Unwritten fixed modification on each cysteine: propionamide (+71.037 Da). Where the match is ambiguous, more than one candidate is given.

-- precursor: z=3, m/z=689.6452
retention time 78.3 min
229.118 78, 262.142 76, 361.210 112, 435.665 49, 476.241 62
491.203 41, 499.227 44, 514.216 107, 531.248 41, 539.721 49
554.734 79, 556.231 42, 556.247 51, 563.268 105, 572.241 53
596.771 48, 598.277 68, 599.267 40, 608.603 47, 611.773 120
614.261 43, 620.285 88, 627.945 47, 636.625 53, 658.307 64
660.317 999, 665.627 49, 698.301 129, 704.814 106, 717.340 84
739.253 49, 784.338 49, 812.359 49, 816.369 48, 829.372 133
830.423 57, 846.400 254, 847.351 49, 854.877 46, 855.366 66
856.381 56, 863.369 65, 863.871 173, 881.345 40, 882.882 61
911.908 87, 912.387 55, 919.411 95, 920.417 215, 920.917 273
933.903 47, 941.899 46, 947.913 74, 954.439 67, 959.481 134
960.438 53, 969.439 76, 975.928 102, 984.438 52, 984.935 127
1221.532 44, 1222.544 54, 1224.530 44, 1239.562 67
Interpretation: VELSEQQLQLWPSDVDK with an iron(III) ion in place of three protons (+52.911 Da); the site is not settled (prob. 0.90)
Protein: 2',3'-cyclic-nucleotide 3'-phosphodiesterase (CNP, P09543)
Fragment annotation:
y6+	660.32
y7+	846.40
y8+	959.48
y7-NH3+	829.37
y3+	361.21
int. PSDVD	514.22
y5+	563.27
y16-NH3++	975.93
b2+	229.12
y2+	262.14
y14++	863.37
y4+	476.24
b10+ M+1	1222.54
y16++	984.44
b6+	739.25
b10+	1221.53

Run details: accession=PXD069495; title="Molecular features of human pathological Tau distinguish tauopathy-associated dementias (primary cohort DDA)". Source organism: Homo sapiens. The sample: material: cerebral cortex; clinical group: Alzheimer disease; extract: sarkosyl-insoluble fraction. Digestion was done with trypsin. These spectra were measured on timsTOF Pro.